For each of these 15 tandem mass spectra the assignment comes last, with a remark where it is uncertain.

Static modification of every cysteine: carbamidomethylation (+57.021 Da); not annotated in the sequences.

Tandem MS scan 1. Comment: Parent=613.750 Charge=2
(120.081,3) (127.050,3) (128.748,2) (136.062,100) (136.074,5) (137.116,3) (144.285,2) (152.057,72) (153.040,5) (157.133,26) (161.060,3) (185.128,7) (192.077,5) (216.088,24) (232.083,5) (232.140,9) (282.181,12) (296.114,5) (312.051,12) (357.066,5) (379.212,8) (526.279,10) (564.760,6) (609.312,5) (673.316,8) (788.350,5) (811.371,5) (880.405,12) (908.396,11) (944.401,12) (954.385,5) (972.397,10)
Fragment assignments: 232.140 [y2 +GR], 379.212 [y3 +F], 673.316 [y5 +MY], 788.350 [y6 +D], 185.128 [b2 +AI], 944.401 [y8-H3PO4], 954.385 [b9-H3PO4], 157.133 [a2], 564.760 [precursor-H3PO4++], 120.081 [immonium F], 136.074 [immonium Y]
Top hit: AIS(ph)SDMYFGR
Confidence in the match: 0.55
Close rivals: AISS(ph)DMYFGR (confidence 0.45)
Positional isomers that this scan does not fully resolve.

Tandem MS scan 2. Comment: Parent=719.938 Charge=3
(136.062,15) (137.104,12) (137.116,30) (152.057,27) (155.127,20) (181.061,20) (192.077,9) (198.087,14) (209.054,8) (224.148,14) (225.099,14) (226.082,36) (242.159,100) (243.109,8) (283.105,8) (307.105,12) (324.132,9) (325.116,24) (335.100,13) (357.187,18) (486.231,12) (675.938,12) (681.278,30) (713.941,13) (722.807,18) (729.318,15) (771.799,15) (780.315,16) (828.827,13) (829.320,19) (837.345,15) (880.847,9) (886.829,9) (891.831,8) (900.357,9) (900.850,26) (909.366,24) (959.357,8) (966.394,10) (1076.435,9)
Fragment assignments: 155.127 [y1 +K(+8)], 242.159 [y2 +S], 357.187 [y3 +D], 486.231 [y4 +E], 729.318 [y6 +NE], 771.799 [y12++], 829.320 [y13++ +D], 243.109 [b2 +QN], 137.116 [y1-H2O], 224.148 [y2-H2O], 1076.435 [y9-H3PO4], 722.807 [y12-H3PO4++], 780.315 [y13-H3PO4++], 837.345 [y14-H3PO4++], 880.847 [y15-H3PO4++], 909.366 [y16-H3PO4++], 225.099 [b2-H2O], 226.082 [b2-NH3], 283.105 [b3-NH3], 966.394 [b9-H2O], 713.941 [precursor-H2O+++]
Top hit: QNGSNDSDR(+10)YS(ph)DNEEDSK(+8)
Confidence in the match: 0.65
Close rivals: QNGSNDS(ph)DR(+10)YSDNEEDSK(+8) (confidence 0.35)
Positional isomers that this scan does not fully resolve.

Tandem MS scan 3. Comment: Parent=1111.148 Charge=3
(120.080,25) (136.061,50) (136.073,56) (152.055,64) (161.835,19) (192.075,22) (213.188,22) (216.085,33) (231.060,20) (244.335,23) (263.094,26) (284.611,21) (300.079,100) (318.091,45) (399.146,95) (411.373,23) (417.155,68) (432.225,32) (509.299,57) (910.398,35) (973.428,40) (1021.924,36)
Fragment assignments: no ion series assigned
Top hit: unassigned

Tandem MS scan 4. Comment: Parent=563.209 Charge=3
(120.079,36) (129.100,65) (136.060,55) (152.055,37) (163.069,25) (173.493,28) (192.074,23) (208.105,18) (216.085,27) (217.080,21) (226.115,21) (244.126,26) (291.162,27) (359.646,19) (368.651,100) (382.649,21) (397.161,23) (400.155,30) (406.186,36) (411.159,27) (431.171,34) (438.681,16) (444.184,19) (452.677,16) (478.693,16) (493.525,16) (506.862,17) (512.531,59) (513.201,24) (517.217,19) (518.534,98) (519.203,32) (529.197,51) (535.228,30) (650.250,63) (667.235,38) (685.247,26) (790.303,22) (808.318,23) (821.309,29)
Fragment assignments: 163.069 [y2 +SG], 291.162 [y3 +K], 406.186 [y4 +D], 535.228 [y5 +E], 650.250 [y6 +D], 808.318 [y8 +GT], 400.155 [b3 +FDH], 529.197 [b4 +E], 517.217 [y5-H2O], 790.303 [y8-H2O], 444.184 [y9-H2O++], 685.247 [b6-H3PO4], 120.079 [immonium F]
Top hit: FDHESS(ph)PGTDEDKSG
Confidence in the match: 0.80
Close rivals: FDHES(ph)SPGTDEDKSG (confidence 0.20)
Positional isomers that this scan does not fully resolve.

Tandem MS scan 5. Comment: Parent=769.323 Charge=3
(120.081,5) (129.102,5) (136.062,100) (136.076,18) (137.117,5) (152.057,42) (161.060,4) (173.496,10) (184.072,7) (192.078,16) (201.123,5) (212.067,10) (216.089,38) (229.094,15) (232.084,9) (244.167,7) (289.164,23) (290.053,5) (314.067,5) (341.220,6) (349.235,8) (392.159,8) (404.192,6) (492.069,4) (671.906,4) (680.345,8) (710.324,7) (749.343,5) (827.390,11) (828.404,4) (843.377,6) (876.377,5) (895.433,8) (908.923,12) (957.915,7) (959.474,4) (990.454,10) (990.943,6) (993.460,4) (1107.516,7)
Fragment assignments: 289.164 [y2 +NR], 404.192 [y3 +D], 680.345 [y5 +YI], 895.433 [y7 +SQ], 1107.516 [y9 +PD], 876.377 [y14++], 957.915 [y15++ +Y], 229.094 [b2 +NN], 392.159 [b3 +Y], 827.390 [y14-H3PO4++], 908.923 [y15-H3PO4++], 990.454 [y16-H3PO4++], 212.067 [b2-NH3], 120.081 [immonium F], 136.076 [immonium Y], 990.943 [y16-H3PO4++ isotope]
Top hit: NNYYSSRFS(ph)PDSQYIDNR
Confidence in the match: 0.70
Close rivals: NNYYSS(ph)RFSPDSQYIDNR (confidence 0.15); NNYYS(ph)SRFSPDSQYIDNR (confidence 0.05)
Positional isomers that this scan does not fully resolve.

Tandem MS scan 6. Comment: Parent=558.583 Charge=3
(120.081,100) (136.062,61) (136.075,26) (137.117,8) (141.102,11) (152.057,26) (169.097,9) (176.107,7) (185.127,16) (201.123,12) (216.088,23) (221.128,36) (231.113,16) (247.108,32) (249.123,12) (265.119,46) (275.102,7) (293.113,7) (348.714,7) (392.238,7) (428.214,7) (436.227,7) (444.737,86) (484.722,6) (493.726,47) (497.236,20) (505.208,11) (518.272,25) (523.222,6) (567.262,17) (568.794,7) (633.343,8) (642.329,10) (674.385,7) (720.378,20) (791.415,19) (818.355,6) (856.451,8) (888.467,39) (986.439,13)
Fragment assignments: 185.127 [y1 +R(+10)], 428.214 [y3 +QD], 818.355 [y6 +SK(+8)S(ph)], 986.439 [y8 +PA], 493.726 [y8++], 567.262 [y9++ +F], 293.113 [b2 +EY], 497.236 [y4-H3PO4], 249.123 [y4-H3PO4++], 633.343 [y5-H3PO4], 720.378 [y6-H3PO4], 791.415 [y7-H3PO4], 888.467 [y8-H3PO4], 444.737 [y8-H3PO4++], 484.722 [y8-H2O++], 518.272 [y9-H3PO4++], 568.794 [y10-H3PO4++], 642.329 [y11-H3PO4++], 275.102 [b2-H2O], 523.222 [b4-H2O], 265.119 [a2], 141.102 [int. PA-CO], 169.097 [int. PA], 392.238 [int. PASK(+8)], 120.081 [immonium F], 136.075 [immonium Y]
Top hit: EYFTFPASK(+8)S(ph)QDR(+10)
Confidence in the match: 0.98

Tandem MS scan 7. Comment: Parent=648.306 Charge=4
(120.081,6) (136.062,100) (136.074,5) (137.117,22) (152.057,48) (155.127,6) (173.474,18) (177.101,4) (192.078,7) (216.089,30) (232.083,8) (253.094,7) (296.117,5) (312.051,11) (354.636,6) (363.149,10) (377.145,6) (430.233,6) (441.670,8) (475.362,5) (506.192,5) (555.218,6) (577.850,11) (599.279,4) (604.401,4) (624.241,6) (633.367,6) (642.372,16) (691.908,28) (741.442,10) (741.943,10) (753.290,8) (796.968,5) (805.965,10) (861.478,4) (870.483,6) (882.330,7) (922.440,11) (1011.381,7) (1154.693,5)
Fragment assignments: 155.127 [y1 +K(+8)], 475.362 [y4 +ALK(+8)], 604.401 [y5 +E], 1154.693 [y10], 577.850 [y10++], 642.372 [y11++ +E], 691.908 [y12++ +V], 741.442 [y13++ +V], 805.965 [y14++ +E], 870.483 [y15++ +E], 253.094 [b2 +DH], 555.218 [b5 +SSQ], 137.117 [y1-H2O], 633.367 [y11-H2O++], 796.968 [y14-H2O++], 861.478 [y15-H2O++], 624.241 [b6-H3PO4], 753.290 [b7-H3PO4], 377.145 [b7-H3PO4++], 882.330 [b8-H3PO4], 441.670 [b8-H3PO4++], 1011.381 [b9-H3PO4], 506.192 [b9-H3PO4++], 741.943 [y13++ isotope]
Top hit: DHSSQS(ph)EEEVVEGEK(+8)EVEALK(+8)K(+8)
Confidence in the match: 0.55
Close rivals: DHS(ph)SQSEEEVVEGEK(+8)EVEALK(+8)K(+8) (confidence 0.25); DHSS(ph)QSEEEVVEGEK(+8)EVEALK(+8)K(+8) (confidence 0.20)
Positional isomers that this scan does not fully resolve.

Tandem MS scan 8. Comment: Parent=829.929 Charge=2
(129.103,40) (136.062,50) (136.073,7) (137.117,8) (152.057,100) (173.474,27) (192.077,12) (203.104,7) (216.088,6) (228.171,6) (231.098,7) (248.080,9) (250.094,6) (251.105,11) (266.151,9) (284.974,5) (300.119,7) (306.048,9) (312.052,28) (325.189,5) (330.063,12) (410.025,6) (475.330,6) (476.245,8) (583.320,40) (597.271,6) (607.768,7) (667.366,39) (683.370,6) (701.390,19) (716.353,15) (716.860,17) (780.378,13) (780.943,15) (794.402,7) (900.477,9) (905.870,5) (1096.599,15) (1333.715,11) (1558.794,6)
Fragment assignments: no ion series assigned
Top hit: none found

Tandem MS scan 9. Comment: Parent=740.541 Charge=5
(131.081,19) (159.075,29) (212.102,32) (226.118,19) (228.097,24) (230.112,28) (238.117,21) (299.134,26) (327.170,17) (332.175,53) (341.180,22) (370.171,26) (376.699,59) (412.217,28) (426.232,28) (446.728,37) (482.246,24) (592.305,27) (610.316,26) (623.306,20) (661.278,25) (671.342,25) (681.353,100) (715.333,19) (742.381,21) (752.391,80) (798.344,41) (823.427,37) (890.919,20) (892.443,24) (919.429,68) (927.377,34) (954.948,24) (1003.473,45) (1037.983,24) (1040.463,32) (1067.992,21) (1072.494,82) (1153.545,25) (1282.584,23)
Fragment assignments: no ion series assigned
Top hit: no confident match

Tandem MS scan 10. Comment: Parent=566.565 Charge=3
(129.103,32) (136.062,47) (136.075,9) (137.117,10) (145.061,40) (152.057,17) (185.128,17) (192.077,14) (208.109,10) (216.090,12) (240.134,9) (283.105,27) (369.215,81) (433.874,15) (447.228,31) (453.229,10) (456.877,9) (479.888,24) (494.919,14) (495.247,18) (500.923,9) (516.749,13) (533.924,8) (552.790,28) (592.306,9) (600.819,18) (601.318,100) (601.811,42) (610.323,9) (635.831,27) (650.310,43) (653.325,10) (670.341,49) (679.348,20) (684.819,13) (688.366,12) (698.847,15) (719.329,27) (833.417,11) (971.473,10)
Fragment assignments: no ion series assigned
Top hit: none found

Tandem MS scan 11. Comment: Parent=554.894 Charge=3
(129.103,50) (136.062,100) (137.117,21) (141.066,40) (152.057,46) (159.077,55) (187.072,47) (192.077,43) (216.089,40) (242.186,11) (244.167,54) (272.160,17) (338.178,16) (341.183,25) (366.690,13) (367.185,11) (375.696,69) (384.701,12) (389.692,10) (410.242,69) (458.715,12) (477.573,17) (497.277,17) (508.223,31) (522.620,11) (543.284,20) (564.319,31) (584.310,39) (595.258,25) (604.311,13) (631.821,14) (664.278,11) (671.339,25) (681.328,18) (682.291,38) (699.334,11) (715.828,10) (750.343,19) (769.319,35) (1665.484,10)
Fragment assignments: 244.167 [y2 +PK], 508.223 [y4 +PS(ph)], 595.258 [y5 +S], 682.291 [y6 +S], 769.319 [y7 +S], 187.072 [b2 +GE], 543.284 [b5 +IKD], 129.103 [y1-H2O], 497.277 [y5-H3PO4], 584.310 [y6-H3PO4], 664.278 [y6-H2O], 671.339 [y7-H3PO4], 384.701 [y8-H3PO4++], 410.242 [b4-H2O], 699.334 [b7-H3PO4], 159.077 [a2], 272.160 [a3], 242.186 [int. IK]
Top hit: GEIKDSS(ph)PSSSPS(ph)PK
Confidence in the match: 0.70
Close rivals: GEIKDS(ph)SPSSSPS(ph)PK (confidence 0.30)
Positional isomers that this scan does not fully resolve.

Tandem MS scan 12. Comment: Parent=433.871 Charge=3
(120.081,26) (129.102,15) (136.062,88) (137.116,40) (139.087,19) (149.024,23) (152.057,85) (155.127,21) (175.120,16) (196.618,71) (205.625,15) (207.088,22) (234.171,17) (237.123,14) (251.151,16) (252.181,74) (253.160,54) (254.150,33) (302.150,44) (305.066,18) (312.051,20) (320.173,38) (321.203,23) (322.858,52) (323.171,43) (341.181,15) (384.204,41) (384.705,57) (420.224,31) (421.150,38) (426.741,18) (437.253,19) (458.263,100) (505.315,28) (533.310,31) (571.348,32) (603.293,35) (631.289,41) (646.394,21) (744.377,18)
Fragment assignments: 155.127 [y1 +K(+8)], 252.181 [y2 +P], 254.150 [b2 +SR(+10)], 421.150 [b3 +S(ph)], 631.289 [b5 +PI], 744.377 [b6 +I], 137.116 [y1-H2O], 234.171 [y2-H2O], 321.203 [y3-H3PO4], 458.263 [y4-H3PO4], 571.348 [y5-H3PO4], 237.123 [b2-NH3], 323.171 [b3-H3PO4], 420.224 [b4-H3PO4], 533.310 [b5-H3PO4], 646.394 [b6-H3PO4], 603.293 [a5]
Top hit: SR(+10)S(ph)PIIHS(ph)PK(+8)
Confidence in the match: 0.98

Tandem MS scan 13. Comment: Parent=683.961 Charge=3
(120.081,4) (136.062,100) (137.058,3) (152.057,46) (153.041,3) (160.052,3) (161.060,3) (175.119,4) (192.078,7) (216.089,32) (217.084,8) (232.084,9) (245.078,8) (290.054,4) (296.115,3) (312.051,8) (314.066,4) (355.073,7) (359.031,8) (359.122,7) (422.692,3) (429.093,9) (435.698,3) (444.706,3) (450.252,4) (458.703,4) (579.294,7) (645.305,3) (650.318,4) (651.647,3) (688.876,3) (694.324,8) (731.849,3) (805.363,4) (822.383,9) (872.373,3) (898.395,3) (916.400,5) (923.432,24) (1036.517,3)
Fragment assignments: 175.119 [y1 +R], 450.252 [y3 +FQ], 579.294 [y4 +E], 694.324 [y5 +D], 822.383 [y6 +Q], 923.432 [y7 +T], 1036.517 [y8 +I], 245.078 [b2 +DE], 359.122 [b3 +N], 805.363 [y6-NH3], 916.400 [b8-H3PO4], 458.703 [b8-H3PO4++], 217.084 [a2], 120.081 [immonium F]
Top hit: DENIHTS(ph)HITQDEFQR
Confidence in the match: 0.70
Close rivals: DENIHT(ph)SHITQDEFQR (confidence 0.30)
Positional isomers that this scan does not fully resolve.

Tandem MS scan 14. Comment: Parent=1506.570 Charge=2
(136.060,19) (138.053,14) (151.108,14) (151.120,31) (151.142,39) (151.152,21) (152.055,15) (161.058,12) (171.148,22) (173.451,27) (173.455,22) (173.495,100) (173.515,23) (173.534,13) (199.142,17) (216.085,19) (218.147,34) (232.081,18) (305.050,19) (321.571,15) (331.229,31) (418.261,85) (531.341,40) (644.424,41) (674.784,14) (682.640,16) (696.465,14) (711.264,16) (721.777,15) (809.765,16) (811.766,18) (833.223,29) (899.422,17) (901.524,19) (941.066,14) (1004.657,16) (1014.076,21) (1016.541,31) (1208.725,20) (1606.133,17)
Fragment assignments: no ion series assigned
Top hit: not identified

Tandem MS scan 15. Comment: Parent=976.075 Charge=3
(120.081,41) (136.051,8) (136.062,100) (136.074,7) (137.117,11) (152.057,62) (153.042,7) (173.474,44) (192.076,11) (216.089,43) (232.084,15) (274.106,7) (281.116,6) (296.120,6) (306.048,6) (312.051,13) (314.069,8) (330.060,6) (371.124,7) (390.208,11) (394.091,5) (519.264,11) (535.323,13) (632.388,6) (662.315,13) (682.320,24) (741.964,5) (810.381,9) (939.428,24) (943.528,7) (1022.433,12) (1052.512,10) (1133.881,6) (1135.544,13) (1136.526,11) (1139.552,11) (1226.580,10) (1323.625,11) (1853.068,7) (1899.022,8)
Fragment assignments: no ion series assigned
Top hit: no confident match

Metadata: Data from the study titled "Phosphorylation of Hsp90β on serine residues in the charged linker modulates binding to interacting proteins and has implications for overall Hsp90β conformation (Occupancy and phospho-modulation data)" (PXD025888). Derived from Homo sapiens. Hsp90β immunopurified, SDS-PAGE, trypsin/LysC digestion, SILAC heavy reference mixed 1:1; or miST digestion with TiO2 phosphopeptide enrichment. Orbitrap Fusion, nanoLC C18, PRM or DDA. Recorded on Orbitrap Fusion.